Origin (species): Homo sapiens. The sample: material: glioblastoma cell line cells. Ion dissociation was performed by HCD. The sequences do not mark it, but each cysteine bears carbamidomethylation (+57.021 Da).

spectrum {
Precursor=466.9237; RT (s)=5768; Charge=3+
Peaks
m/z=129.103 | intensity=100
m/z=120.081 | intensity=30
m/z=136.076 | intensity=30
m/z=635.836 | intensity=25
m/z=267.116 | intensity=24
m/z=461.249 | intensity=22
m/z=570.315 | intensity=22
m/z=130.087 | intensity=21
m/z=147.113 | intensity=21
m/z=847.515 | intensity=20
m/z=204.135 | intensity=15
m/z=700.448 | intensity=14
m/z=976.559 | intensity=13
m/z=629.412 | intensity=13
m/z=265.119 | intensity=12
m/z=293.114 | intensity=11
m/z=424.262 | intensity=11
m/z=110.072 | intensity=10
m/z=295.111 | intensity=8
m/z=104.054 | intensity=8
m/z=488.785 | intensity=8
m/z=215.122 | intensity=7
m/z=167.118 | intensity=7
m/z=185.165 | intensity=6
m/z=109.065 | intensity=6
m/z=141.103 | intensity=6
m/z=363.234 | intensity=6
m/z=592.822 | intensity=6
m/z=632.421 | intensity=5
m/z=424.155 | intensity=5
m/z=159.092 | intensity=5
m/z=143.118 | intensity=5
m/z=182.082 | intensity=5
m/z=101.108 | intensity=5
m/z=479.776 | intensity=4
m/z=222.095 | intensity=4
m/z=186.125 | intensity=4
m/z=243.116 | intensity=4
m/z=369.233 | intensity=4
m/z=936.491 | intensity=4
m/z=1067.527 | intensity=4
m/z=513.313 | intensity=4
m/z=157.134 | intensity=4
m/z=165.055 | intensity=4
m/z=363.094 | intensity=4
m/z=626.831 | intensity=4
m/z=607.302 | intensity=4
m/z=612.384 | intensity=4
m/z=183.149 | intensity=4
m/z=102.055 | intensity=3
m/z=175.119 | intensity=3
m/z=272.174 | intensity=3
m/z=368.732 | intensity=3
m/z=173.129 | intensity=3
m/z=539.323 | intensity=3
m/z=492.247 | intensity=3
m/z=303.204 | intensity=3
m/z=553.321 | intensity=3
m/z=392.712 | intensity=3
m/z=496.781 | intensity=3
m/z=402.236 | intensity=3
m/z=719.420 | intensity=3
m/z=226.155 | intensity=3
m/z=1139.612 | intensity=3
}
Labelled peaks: 101.108 -> a(1); 102.055 -> immonium E; 104.054 -> immonium M; 120.081 -> immonium F; 129.103 -> y(1)-H2O; 130.087 -> y(1)-NH3; 136.076 -> immonium Y; 147.113 -> y(1); 186.125 -> y(2)-H2O; 204.135 -> y(2); 243.116 -> b(2)-NH3; 265.119 -> int(YE-CO); 267.116 -> int(MY-CO); 293.114 -> int(YE); 295.111 -> int(MY); 303.204 -> y(3); 424.155 -> int(MYE); 424.262 -> y(8)^2; 461.249 -> precursor-NH3^3; 479.776 -> y(9)-H2O^2; 488.785 -> y(9)^2; 492.247 -> b(8)^2; 570.315 -> y(10)^2; 612.384 -> y(6)-NH3; 626.831 -> b(11)^2; 629.412 -> y(6); 635.836 -> y(11)^2; 700.448 -> y(7); 847.515 -> y(8); 976.559 -> y(9)
Top hit: KMYEFAGRLVGK
Certainty: 0.99
Modifications: none | Chemical formula: C64H103N17O16S | Matched intensity: 76% | Protein match: Apoptosis-resistant E3 ubiquitin protein ligase 1 (AREL1, O15033) | Residues: 550-561 | Species: Homo sapiens